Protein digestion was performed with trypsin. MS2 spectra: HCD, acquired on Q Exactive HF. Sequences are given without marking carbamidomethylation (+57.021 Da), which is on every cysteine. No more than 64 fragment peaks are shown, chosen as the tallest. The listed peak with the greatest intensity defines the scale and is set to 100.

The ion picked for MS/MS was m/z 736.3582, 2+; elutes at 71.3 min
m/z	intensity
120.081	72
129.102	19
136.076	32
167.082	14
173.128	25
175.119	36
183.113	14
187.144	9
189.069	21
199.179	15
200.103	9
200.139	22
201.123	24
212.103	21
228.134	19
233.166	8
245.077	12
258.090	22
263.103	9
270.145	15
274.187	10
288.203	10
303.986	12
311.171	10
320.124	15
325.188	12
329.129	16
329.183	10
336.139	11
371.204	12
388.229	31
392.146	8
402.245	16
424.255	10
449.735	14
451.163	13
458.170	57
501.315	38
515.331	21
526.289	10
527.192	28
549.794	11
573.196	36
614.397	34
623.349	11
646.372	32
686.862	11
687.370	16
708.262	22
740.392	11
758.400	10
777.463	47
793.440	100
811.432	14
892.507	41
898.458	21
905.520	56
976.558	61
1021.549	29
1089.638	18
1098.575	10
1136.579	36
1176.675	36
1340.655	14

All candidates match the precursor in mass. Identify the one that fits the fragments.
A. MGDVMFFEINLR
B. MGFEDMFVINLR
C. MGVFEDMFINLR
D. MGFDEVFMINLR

Which one? D, MGFDEVFMINLR. b and y ions with a match: 6 for A, 10 for B, 7 for C and 13 for D.

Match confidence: firm
Matched peaks: immonium F (120.081) | y1 (175.119) | b2 (189.069) | y2 (288.203) | int. GFD (320.124) | b3 (336.139) | int. FDE (392.146) | y3 (402.245) | b4 (451.163) | y4 (515.331) | y5 (646.372) | y6 (793.440) | y7 (892.507) | y8 (1021.549) | y9 (1136.579) | y11 (1340.655)